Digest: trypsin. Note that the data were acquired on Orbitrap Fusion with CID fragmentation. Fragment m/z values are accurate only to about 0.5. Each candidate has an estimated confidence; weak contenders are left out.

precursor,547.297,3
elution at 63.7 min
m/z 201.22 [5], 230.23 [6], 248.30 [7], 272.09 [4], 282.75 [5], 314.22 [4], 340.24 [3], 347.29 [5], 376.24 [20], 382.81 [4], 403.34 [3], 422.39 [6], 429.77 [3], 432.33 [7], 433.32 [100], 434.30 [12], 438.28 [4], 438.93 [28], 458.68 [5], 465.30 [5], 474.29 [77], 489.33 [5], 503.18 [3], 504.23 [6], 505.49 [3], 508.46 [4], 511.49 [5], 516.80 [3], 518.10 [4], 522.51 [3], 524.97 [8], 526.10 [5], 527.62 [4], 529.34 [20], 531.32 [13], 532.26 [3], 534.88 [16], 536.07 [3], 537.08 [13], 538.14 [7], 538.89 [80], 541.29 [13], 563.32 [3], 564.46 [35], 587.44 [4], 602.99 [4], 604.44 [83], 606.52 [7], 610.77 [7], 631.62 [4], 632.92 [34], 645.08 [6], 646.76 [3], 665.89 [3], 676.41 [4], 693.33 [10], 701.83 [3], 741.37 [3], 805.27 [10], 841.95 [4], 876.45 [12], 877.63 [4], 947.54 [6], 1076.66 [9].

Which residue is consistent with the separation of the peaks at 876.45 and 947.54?
With a residue mass of 71.04, alanine (A) matches the gap of 71.09.

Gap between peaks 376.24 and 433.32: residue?
The gap equals 57.08 and corresponds to glycine (G), which has a residue mass of 57.02.

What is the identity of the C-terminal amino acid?
The residue is lysine (K).

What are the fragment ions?
y1 = 376.24, y2 = 433.32, y3 = 564.46, y4 = 693.33, y5++ = 382.81, b3 = 676.41, b4 = 805.27, b5 = 876.45, b5++ = 438.93, b6 = 947.54, b6++ = 474.29, b7 = 1076.66, b7++ = 538.89, b8++ = 604.44, b9++ = 632.92, p-H2O+++ = 541.29, y2 isotope = 434.30, b5 isotope = 877.63

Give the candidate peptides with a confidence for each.
1) (tmt)-FEK(ac)EAAEMGK(tmt), 99%

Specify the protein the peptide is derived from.
Elongation factor 1-alpha 1 (EEF1A1, P68104), residues 42 to 51; the same sequence is also encoded elsewhere (other genes: 2).

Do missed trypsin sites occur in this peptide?
The peptide contains none.

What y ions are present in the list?
y1, y2, y3, y4 and y5.